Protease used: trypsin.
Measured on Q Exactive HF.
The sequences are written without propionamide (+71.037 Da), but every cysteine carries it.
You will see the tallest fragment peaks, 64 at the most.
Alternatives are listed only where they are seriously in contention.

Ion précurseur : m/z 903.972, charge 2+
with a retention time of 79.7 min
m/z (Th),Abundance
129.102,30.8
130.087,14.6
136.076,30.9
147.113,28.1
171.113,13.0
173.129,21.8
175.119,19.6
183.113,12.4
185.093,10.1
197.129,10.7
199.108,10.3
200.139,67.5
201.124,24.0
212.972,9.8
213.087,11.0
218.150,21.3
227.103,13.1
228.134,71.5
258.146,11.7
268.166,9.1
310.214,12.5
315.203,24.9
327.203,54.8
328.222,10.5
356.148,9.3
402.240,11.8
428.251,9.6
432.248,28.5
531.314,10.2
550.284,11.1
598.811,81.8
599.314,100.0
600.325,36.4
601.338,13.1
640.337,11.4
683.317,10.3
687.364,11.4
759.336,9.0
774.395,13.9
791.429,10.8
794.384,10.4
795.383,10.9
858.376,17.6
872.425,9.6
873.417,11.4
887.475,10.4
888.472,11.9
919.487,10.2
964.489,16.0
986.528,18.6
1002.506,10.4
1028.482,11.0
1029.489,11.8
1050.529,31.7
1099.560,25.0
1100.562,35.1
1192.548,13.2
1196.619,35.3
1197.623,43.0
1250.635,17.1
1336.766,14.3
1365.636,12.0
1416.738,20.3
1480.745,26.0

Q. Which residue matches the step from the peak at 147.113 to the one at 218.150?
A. The match is alanine (A): gap 71.037, residue mass 71.037.

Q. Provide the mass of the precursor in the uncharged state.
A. First m/z − 1.00728, then × 2: 1805.929 Da.

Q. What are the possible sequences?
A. NLVTETVMQM[+15.9949]LVDVAK
ID confidence: 98%
Other candidates: none found

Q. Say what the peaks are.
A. 147.113 y1, 218.150 y2, 432.248 y4, 531.314 y5, 791.429 y7, 919.487 y8, 1050.529 y9, 1250.635 y11, 1480.745 y13, 228.134 b2, 327.203 b3, 428.251 b4, 129.102 y1-H2O, 130.087 y1-NH3, 201.124 y2-NH3, 986.528 y9-CH4SO, 1416.738 y13-CH4SO, 640.337 b6-H2O, 200.139 a2

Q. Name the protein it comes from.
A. Glucose-6-phosphate isomerase (GPI, Q3ZBD7), residues 58 to 73.